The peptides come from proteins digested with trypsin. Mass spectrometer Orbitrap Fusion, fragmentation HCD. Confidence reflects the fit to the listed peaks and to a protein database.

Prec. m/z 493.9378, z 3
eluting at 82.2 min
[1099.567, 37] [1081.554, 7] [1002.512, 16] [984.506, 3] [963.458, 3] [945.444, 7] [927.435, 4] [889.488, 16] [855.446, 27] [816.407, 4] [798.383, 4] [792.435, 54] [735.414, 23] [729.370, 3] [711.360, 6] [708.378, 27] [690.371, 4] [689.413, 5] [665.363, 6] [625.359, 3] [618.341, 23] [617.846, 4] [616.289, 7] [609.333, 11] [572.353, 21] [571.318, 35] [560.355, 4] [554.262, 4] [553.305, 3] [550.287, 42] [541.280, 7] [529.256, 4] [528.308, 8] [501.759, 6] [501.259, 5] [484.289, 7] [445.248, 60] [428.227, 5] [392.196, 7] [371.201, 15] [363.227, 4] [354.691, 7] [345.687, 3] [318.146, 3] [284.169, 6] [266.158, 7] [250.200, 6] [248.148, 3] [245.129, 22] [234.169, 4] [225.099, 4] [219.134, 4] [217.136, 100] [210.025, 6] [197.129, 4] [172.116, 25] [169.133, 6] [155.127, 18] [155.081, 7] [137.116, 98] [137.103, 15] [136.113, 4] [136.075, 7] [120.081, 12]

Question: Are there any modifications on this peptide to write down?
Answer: Yes. Reportable: a heavy SILAC label on K3 and a heavy SILAC label on K12.

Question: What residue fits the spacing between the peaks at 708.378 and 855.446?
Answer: The distance between the peaks is 147.068, which fits the residue mass of phenylalanine (F), 147.068.

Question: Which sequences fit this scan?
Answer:
* MIK(+8.01)PFFHSLSEK(+8.01) (prob. 0.99)

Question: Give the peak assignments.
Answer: a2 at 217.14 | y1-18 at 137.12 | y9(2+) at 550.29 | y9 at 1099.57 | y5 at 571.32 | y6 at 708.38 | y7 at 855.45 | y10(2+) at 618.34 | b2 at 245.13 | y1 at 155.13 | y8 at 1002.51 | y3 at 371.20 | imm. F at 120.08 | y10-18(2+) at 609.33 | K(+8.01)PFF internal at 528.31 | y4 at 484.29 | y9-18(2+) at 541.28 | PFF internal at 392.20 | y9-18 at 1081.55 | y2-18 at 266.16 | y6(2+) at 354.69 | PFFHS internal at 616.29 | IK(+8.01) internal at 250.20 | y2 at 284.17 | y8(2+) at 501.76 | y7(2+) at 428.23 | PFFH internal at 529.26 | b3-18 at 363.23 | K(+8.01)P internal at 234.17 | HS internal at 225.10 | y6-18 at 690.37 | y8-18 at 984.51 | y5-18 at 553.31 | PFFHSL internal at 729.37 | b5 at 625.36 | y6-18(2+) at 345.69

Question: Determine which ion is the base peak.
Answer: For m/z 217.136, the assignment is a2: the first 2 residues (MI), charge 1+, minus CO.